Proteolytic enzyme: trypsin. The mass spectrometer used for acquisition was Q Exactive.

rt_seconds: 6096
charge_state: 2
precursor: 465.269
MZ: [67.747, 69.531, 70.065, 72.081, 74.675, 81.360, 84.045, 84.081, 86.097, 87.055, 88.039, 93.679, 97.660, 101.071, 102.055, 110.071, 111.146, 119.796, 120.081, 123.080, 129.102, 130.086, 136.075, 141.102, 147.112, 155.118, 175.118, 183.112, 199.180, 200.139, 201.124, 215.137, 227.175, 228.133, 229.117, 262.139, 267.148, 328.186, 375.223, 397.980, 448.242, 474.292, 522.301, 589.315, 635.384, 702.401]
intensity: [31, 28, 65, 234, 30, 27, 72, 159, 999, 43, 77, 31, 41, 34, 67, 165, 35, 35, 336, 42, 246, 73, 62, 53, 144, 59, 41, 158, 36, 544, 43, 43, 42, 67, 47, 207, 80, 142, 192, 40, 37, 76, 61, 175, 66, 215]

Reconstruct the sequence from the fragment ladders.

Precursor m/z 465.269 at 2+ works out to 928.523 Da neutral mass.

With water plus a proton (19.018) as the starting point, the y ladder from the C-terminus reads:
y1 147.112: +128.094 = K
y2 262.139: +115.027 = D
y3 375.223: +113.084 = L/I
y4 474.292: +99.069 = V
y5 589.315: +115.023 = D
y6 702.401: +113.086 = L/I
Interval from the last y ion to the full peptide (MH+): 227.13 = tentatively A + R, or L/I + N, or Q + V, order unknown

Result: (227.13 Da)LDVLDK, incomplete where a mass is shown. L stands for leucine or isoleucine, which have the same mass.

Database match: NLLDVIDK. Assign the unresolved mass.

The gap of 227.13 is NL, calculated 227.127.
The peptide's calculated mass is 928.523 Da.

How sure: 99%
Peak identities:
72.081 imm(V)
84.081 imm(K-NH3)
86.097 imm(L/I)
87.055 a1
88.039 imm(D)
129.102 y1-H2O
130.086 y1-NH3
147.112 y1
199.180 int. LL-CO
200.139 a2
201.124 int. LD-CO
227.175 int. LL
228.133 b2
229.117 int. LD
262.139 y2
328.186 int. LDV
375.223 y3
474.292 y4
589.315 y5
702.401 y6